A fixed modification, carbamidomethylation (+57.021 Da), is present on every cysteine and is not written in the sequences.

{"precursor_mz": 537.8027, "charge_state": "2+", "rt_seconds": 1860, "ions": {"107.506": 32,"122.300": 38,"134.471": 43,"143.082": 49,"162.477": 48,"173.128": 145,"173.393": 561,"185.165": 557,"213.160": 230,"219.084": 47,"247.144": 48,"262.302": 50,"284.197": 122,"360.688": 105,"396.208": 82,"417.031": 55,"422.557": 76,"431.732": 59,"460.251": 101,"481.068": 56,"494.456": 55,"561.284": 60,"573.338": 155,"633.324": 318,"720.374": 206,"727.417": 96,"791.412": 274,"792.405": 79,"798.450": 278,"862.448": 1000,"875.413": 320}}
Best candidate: VIAAM[Oxidation]LEVGR (prob. 99%)
Mods: oxidation on M5
Species: Ferrimicrobium acidiphilum
Measured neutral mass: 1073.591 Da
Annotated peaks: 460.251 -> y4, 573.338 -> y5 +L, 720.374 -> y6 +M[Oxidation], 360.688 -> y6^2, 791.412 -> y7 +A, 396.208 -> y7^2, 862.448 -> y8 +A, 431.732 -> y8^2, 213.160 -> b2 +VI, 284.197 -> b3 +A, 798.450 -> y8-CH4SO, 185.165 -> a2, 143.082 -> int(AA)

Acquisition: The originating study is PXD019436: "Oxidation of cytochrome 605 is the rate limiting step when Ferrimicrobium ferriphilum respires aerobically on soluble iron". The sample was taken from Ferrimicrobium acidiphilum DSM 19497. Digest: trypsin. The instrument was Orbitrap Fusion, and the fragmentation method was HCD.